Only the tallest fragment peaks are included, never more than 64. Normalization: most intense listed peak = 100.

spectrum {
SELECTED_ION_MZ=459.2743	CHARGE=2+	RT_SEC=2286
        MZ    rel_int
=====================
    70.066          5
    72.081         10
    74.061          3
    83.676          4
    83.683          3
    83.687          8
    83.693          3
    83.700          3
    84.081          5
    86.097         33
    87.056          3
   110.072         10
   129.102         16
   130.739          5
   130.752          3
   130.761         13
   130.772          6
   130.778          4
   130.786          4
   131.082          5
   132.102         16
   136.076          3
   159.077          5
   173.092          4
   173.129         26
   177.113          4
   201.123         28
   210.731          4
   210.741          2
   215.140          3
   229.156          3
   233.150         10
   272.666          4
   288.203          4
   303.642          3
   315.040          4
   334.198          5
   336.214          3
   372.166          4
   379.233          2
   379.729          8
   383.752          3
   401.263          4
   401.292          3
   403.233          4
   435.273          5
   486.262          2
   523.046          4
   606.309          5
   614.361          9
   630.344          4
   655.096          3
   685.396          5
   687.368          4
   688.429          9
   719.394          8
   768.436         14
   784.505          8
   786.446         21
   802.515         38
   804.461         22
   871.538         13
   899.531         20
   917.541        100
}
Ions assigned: y(1) 132.10; y(2) 233.15; y(7) 802.52; b(4) 486.26; b(5) 614.36; b(6) 685.40; b(7) 786.45; y(2)-H2O 215.14; y(6)-H2O 2+ 336.21; y(7)-H2O 784.51; b(6)-H2O 2+ 334.20; b(7)-H2O 768.44; a(2) 201.12; parent 917.54; Imm-T 74.06; Imm-K-NH3 84.08; Imm-L/I 86.10
Call: DLRTKATI
Certainty: very high
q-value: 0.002
Protein match: SWI/SNF-related matrix-associated actin-dependent regulator of chromatin subfamily A member 4 (SMARCA4, P51532)
Protein positions: 395-402
Measured neutral mass: 916.534 Da
Order taken from the database: L2-T4

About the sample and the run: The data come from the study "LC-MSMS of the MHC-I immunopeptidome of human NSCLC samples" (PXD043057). Organism: Homo sapiens. Sample details: material: lung tumor tissue; clinical group: non-small cell lung carcinoma; extract: MHC class I immunoprecipitation (W6/32), eluted peptides. Sample preparation did not include digestion with a protease. Instrument for these spectra: orbitrap.